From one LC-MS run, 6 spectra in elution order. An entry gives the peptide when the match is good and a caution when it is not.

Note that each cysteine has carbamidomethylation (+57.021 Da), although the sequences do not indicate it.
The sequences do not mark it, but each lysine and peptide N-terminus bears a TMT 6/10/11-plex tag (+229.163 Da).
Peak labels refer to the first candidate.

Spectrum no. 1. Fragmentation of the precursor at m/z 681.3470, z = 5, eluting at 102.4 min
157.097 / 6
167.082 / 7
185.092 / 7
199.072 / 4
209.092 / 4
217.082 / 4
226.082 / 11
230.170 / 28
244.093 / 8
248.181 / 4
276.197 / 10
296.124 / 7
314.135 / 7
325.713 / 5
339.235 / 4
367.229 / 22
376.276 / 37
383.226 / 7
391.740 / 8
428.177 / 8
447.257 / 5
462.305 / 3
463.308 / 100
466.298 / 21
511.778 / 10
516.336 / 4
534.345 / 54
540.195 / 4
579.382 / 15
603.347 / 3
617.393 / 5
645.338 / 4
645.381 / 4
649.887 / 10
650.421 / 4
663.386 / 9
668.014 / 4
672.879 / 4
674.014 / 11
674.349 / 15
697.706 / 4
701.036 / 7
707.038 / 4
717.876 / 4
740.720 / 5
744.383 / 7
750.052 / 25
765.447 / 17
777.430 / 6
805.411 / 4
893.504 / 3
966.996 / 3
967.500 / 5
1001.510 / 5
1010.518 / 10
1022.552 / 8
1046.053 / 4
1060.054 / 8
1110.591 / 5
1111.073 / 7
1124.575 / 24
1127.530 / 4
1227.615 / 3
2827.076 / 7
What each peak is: y1 +K (376.276); y2 +S (463.308); y3 +A (534.345); y4 +E (663.386); y5 +N (777.430); b1 +H (367.229); b2 +V (466.298); b3 +I (579.382); b4 +A (650.421); b4^2 (325.713); b5 +D (765.447); b5^2 (383.226); b6 +Q (893.504); b6^2 (447.257); b7 +E (1022.552); b7^2 (511.778); y3-H2O (516.336); y4-H2O (645.381); a1 (339.235); int. PS-CO (157.097); int. PS-H2O (167.082); int. PS (185.092); int. ES-H2O (199.072); int. ES (217.082); int. DQ (244.093); int. EPS-H2O (296.124); int. EPS (314.135); int. PSEN (428.177); cleaved tag (230.170)
Candidate peptides:
- HVIADQEVM(+15.99)ETNRVESVEPSENEASK picked at isotope +1: moderate, 80%
- HVIADQEVMETNRVESVEP(+15.99)SENEASK picked at isotope +1: very low, 5%
Protein match: Pinin (PNN, Q9H307)
Position in protein: 398-423
Organism: Homo sapiens
Neutral mass: 3401.699 Da (M+1 peak)

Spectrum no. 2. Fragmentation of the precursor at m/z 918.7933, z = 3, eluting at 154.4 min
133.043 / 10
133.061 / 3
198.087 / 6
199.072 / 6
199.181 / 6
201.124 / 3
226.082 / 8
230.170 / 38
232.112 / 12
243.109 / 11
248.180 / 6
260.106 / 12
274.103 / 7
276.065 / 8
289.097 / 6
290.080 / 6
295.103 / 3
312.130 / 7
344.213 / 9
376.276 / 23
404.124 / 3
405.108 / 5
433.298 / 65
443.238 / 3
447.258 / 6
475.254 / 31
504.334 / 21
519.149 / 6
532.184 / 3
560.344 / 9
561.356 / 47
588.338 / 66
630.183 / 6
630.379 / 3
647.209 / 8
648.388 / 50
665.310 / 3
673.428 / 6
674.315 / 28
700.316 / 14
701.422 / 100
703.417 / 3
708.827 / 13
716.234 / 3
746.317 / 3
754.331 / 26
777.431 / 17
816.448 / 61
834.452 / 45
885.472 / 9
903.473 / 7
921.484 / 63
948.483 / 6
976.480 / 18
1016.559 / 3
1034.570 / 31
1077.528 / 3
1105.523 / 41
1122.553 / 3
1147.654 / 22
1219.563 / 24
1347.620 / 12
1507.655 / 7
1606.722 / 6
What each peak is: y1 +K (376.276); y2 +G (433.298); y3 +A (504.334); y4 +G (561.356); y5 +S (648.388); y6 +E (777.431); y7 +G (834.452); y8 +S (921.484); y9 +I (1034.570); y10 +I (1147.654); b1 +N (344.213); b2 +M (475.254); b3 +L (588.338); b4 +I (701.422); b5 +D (816.448); b6 +C (976.480); b7 +E (1105.523); b8 +N (1219.563); b9 +Q (1347.620); b10 +C (1507.655); b11 +V (1606.722); y5-H2O (630.379); y8-H2O (903.473); y9-H2O (1016.559); a2 (447.258); a3 (560.344); a4 (673.428); a6 (948.483); a7 (1077.528); int. IS (201.124); int. CV-CO (232.112); int. NQ (243.109); int. CV (260.106); int. SGE (274.103); int. DC (276.065); int. QC (289.097); int. CE (290.080); int. CEN (404.124); int. DCE (405.108); int. DCEN (519.149); int. CENQ (532.184); imm C(cam) (133.043); cleaved tag (230.170)
Candidate peptides:
- NMLIDCENQCVIISGESGAGK picked at isotope +1: very high, 99%
Modifications: only the fixed ones
Protein match: Unconventional myosin-If (MYO1F, O00160)
Position in protein: 96-116
Organism: Homo sapiens
Neutral mass: 2753.358 Da (M+1 peak)

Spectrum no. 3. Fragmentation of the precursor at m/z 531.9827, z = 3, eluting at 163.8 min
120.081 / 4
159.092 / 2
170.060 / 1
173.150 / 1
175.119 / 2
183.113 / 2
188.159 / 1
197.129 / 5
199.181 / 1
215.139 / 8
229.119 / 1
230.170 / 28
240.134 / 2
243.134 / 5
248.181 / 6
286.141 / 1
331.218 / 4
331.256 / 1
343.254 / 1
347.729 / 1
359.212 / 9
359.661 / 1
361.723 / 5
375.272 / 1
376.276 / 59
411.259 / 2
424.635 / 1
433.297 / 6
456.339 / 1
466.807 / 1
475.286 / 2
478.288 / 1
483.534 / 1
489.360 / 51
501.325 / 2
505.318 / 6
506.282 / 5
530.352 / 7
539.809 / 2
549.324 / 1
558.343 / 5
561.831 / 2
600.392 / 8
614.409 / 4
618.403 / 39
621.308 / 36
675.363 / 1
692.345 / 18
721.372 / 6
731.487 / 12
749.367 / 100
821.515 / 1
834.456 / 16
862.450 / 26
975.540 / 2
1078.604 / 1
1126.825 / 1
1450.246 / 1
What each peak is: y1 +K (376.276); y2 +L (489.360); y3 +E (618.403); y4 +I (731.487); b1 +E (359.212); b2 +F (506.282); b3 +D (621.308); b4 +A (692.345); b5 +G (749.367); b6 +I (862.450); b7 +I (975.540); y3-H2O (600.392); a1 (331.218); a2 (478.288); a5 (721.372); a6 (834.456); int. IE-CO (215.139); int. IE (243.134); imm F (120.081); cleaved tag (230.170)
Candidate peptides:
- EFDAGIIELK picked at isotope +1: very high, 99%
Modifications: only the fixed ones
Protein match: Nesprin-1 (SYNE1, Q8NF91)
Position in protein: 6535-6544
Organism: Homo sapiens
Neutral mass: 1592.926 Da (M+1 peak)

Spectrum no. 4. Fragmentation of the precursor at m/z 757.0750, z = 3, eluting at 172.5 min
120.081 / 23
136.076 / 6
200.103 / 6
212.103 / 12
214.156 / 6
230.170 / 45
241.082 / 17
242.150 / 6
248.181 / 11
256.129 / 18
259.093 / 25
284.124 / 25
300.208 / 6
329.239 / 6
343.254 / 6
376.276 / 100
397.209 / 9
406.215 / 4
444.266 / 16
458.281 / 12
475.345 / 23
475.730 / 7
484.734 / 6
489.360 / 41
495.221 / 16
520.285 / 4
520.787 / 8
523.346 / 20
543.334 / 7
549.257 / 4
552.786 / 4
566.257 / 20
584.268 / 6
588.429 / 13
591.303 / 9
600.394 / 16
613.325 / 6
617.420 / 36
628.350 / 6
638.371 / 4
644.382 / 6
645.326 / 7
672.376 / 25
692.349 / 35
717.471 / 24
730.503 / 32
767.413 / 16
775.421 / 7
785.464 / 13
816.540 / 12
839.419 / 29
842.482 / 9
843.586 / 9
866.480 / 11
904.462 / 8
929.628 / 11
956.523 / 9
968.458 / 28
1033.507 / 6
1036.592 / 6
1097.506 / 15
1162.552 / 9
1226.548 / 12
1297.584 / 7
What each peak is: y1 +K (376.276); y2 +L (489.360); y3 +Q (617.420); y4 +L (730.503); y5 +L (843.586); b1 +V (329.239); b2 +D (444.266); b3 +M(+15.99) (591.303); b4 +T (692.349); b5 +F (839.419); b6 +E (968.458); b7 +E (1097.506); b8 +E (1226.548); b9 +A (1297.584); y3-NH3 (600.394); b4-CH4SO (628.350); b5-CH4SO (775.421); b6-CH4SO (904.462); b7-CH4SO (1033.507); b8-CH4SO (1162.552); int. AQ (200.103); int. QL-CO (214.156); int. EE-H2O (241.082); int. QL (242.150); int. EE (259.093); imm F (120.081); cleaved tag (230.170)
Candidate peptides:
- VDM(+15.99)TFEEEAQLLQLK picked at isotope +1: moderate, 75%
- VDM(+15.99)TFEEEAQ(+0.98)LLQLK: very low, 15%
Protein match: Peptidyl-prolyl cis-trans isomerase FKBP8 (FKBP8, Q14318)
Position in protein: 257-271
Organism: Homo sapiens
Neutral mass: 2268.203 Da (M+1 peak)

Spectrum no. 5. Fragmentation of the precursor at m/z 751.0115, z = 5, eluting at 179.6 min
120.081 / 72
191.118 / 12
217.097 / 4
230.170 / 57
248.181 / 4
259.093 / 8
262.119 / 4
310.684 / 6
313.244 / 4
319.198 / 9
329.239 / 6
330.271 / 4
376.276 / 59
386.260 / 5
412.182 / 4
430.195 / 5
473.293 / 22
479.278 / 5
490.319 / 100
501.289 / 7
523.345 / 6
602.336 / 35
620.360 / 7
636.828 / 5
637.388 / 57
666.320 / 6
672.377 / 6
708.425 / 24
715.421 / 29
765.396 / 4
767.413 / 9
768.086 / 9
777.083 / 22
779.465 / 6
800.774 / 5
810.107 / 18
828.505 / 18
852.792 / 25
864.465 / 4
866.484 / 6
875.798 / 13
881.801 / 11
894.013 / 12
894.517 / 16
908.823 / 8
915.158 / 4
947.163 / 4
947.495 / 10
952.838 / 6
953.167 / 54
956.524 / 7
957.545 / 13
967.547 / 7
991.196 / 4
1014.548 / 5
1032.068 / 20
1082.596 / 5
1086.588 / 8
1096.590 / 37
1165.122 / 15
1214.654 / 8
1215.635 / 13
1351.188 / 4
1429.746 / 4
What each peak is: y1 +K (376.276); y2 +N (490.319); y3 +F (637.388); y3^2 (319.198); y4 +A (708.425); y5 +A (779.465); b1 +V (329.239); b2 +G (386.260); b4 +TD (602.336); b5 +L (715.421); b6 +L (828.505); b7 +E (957.545); b8 +E (1086.588); b9 +E (1215.635); b12^2 +ITK (894.013); b13^2 +F (967.547); b14^2 +E (1032.068); b15^2 +E (1096.590); b16^2 +H (1165.122); b16^3 (777.083); b17^2 +V (1214.654); b17^3 (810.107); b18^3 +Q (852.792); b19^3 +S (881.801); b21^3 +VD (953.167); b23^3 +IA (1014.548); y2-NH3 (473.293); y3-NH3 (620.360); y3-NH3^2 (310.684); int. EE (259.093); int. FN (262.119); int. QSVD (430.195); imm F (120.081); cleaved tag (230.170); b12^2+i (894.517)
Candidate peptides:
- VGTDLLEEEITKFEEHVQSVDIAAFNK picked at isotope +2: very high, 98%
Modifications: only the fixed ones
Protein match: Elongation factor 1-delta (EEF1D, P29692)
Position in protein: 254-280
Organism: Homo sapiens
Neutral mass: 3750.021 Da (M+2 peak)

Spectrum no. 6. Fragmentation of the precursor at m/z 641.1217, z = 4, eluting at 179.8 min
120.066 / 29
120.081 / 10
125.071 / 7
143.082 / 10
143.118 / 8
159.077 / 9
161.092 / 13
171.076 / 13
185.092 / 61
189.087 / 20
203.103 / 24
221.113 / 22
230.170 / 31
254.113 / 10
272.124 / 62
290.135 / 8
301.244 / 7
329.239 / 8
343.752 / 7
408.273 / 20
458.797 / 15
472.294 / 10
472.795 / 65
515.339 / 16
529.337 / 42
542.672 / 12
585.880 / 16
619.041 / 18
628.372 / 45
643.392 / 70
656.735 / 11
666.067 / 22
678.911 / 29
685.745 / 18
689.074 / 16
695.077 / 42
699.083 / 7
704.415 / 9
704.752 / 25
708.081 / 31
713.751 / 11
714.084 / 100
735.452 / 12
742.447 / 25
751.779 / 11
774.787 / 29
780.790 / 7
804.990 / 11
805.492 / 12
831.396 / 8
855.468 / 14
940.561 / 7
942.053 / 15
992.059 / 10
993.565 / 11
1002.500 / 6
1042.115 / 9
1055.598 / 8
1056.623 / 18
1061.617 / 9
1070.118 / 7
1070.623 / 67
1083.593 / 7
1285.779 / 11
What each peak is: y1 +T (120.066); y2 +T (221.113); b1 +V (329.239); b2^2 +K (343.752); b3^2 +E (408.273); b4^2 +E (472.795); b5^2 +I (529.337); b6^2 +I (585.880); b7 +D (1285.779); b7^2 (643.392); b8^2 +A (678.911); b9^2 +I (735.452); b10^3 +R (542.672); b12^2 +QE (942.053); b12^3 (628.372); b13^3 +L (666.067); b14^2 +S (1042.115); b14^3 (695.077); b15^2 +G (1070.623); b15^3 (714.084); b16^3 +I (751.779); b17^3 +S (780.790); y2-H2O (203.103); y3-H2O (290.135); b10-NH3^2 (804.990); b15-H2O^2 (1061.617); a1 (301.244); int. ST-CO (161.092); int. ST-H2O (171.076); int. ST (189.087); cleaved tag (230.170); b10-NH3^2+i (805.492)
Candidate peptides:
- VKEEIIDAIRQELSGISTT picked at isotope +1: very high, 99%
Modifications: only the fixed ones
Protein match: Ena/VASP-like protein (EVL, Q9UI08)
Position in protein: 398-416
Organism: Homo sapiens
Neutral mass: 2560.458 Da (M+1 peak)

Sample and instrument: Sampled organism(s): Homo sapiens. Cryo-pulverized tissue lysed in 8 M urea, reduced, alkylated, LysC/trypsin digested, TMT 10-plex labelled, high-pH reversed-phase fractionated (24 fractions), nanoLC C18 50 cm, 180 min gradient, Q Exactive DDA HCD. The sample: material: lung tissue; clinical group: never-smoker lung adenocarcinoma without EGFR or ALK alteration; extract: tryptic peptides, high-pH reversed-phase fraction, global proteome; fraction: 13. Proteolysis was carried out with trypsin. Which instrument and fragmentation? Q Exactive and HCD.